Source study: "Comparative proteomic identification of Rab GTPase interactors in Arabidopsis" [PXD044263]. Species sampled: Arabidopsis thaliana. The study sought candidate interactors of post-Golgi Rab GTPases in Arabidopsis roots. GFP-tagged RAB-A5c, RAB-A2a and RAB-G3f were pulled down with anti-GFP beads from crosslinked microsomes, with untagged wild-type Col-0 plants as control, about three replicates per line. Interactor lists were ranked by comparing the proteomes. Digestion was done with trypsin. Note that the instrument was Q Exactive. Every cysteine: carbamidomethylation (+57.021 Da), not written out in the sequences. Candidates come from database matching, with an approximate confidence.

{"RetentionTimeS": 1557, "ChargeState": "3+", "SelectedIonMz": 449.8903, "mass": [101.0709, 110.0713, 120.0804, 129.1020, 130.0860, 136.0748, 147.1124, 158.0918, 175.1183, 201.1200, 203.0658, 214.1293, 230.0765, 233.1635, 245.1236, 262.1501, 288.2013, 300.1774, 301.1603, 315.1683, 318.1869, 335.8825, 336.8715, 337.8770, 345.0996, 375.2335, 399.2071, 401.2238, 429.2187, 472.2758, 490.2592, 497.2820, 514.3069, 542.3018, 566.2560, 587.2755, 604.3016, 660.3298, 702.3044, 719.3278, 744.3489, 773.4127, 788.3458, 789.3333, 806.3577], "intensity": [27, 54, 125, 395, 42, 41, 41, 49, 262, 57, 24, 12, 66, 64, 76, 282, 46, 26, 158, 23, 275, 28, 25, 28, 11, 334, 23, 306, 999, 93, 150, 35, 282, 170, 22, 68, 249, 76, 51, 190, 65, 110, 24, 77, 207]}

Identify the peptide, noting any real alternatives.
RGSQLSDNDISR, probability 0.99

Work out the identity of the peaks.
429.22 (b4), 375.23 (y3), 401.22 (a4), 262.15 (y2), 514.31 (a5), 175.12 (y1), 604.30 (y5), 806.36 (y7), 719.33 (y6), 542.30 (b5), 301.16 (b3), 490.26 (y4), 789.33 (y7-NH3), 245.12 (y2-NH3), 587.28 (b11++), 230.08 (internal DN), 702.30 (y6-NH3), 158.09 (y1-NH3), 101.07 (Imm-Q), 203.07 (internal SD), 788.35 (y7-H2O), 315.17 (b6++), 214.13 (b2), 345.10 (internal DND)

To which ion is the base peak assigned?
The signal at m/z 429.2187 corresponds to b4, namely the first 4 residues (RGSQ), charge 1+.

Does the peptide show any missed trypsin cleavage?
Number missed: 1, directly after R1.

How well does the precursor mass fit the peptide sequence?
The expected m/z is 449.8919, making the error -3.5 ppm.